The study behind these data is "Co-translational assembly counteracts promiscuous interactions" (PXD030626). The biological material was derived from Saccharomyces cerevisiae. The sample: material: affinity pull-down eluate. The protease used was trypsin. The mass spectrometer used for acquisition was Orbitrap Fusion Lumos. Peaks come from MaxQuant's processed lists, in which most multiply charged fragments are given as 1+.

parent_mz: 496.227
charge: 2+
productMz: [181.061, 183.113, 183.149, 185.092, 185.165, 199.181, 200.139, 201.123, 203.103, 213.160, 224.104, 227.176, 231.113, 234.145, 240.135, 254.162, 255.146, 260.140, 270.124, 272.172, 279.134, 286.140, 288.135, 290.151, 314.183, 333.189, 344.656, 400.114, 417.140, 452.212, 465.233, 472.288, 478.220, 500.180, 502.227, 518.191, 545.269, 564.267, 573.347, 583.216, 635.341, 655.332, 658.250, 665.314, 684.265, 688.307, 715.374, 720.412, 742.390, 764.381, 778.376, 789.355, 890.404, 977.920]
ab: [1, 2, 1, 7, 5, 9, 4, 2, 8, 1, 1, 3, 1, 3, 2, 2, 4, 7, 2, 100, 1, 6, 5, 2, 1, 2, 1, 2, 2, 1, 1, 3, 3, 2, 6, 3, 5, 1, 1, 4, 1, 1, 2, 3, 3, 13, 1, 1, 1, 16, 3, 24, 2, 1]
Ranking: {"TTTWDDPR": "99%"}
Mods: none
Elemental formula: C42H62N12O16
Calculated mass: 990.4407 Da
Bonds covered: 5 of 7
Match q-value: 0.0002
Protein: E3 ubiquitin-protein ligase RSP5 (RSP5, P39940)
Protein positions: 412-419
Species: Saccharomyces cerevisiae
Residues whose order the peaks leave open: P7-R8
Explained peaks:
- y2, 272.17
- y4, 502.23
- y5, 688.31
- y5 2+, 344.66
- y6, 789.36
- y7, 890.40
- b2, 203.10
- y2-H2O, 254.16
- y2-NH3, 255.15
- b2-H2O, 185.09
- b3-H2O, 286.14
- int TW-CO, 260.14
- int TW-H2O, 270.12
- int TW, 288.14
- int WDD, 417.14
- int TWDD, 518.19